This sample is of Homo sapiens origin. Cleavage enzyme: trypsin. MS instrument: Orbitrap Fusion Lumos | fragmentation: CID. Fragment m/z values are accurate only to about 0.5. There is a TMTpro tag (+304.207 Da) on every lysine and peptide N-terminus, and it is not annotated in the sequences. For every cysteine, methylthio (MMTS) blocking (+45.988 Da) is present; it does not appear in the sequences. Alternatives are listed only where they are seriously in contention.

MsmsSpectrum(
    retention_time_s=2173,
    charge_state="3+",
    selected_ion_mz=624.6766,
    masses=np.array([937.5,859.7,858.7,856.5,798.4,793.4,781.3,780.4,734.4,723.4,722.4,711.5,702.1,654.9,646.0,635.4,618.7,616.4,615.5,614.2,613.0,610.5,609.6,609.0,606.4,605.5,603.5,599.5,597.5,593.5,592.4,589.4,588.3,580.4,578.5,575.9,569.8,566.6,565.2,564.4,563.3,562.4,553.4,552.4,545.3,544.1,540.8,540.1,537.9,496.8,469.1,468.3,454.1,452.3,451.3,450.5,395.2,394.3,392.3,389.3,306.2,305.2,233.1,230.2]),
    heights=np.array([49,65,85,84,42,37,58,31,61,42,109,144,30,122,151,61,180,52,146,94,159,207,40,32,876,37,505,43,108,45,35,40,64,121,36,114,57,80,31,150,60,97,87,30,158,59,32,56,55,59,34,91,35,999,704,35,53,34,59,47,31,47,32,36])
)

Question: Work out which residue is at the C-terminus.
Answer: K, lysine.

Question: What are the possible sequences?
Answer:
  SM[Oxidation]TSAHGSASALK 99%

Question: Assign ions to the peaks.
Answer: 451.3 is y1 | 610.5 is b10-H2O^2 | 618.7 is parent-H2O^3 | 646.0 is b11-H2O^2 | 564.4 is y2 | 711.5 is b12^2 | 654.9 is b11^2 | 575.9 is b9^2 | 722.4 is y4 | 468.3 is b6^2 | 635.4 is y3 | 496.8 is b7^2 | 392.3 is b1 | 537.9 is y8^2 | 937.5 is y7 | 723.4 is y4 M+1 | 798.4 is b5 | 793.4 is y5 | 565.2 is y2 M+1 | 780.4 is b5-H2O

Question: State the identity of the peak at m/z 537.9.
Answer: The peak at m/z 537.9 is the ion y8^2, which here means the last 8 residues (HGSASALK), charge 2+.

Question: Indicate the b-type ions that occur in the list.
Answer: b1, b5, b6, b7, b9, b11 and b12.

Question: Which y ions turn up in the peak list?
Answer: y1, y2, y3, y4, y5, y7 and y8.

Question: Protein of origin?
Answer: Isoform 2 of Centrosomal protein of 170 kDa (CEP170, Q5SW79-2), residues 1118 to 1130.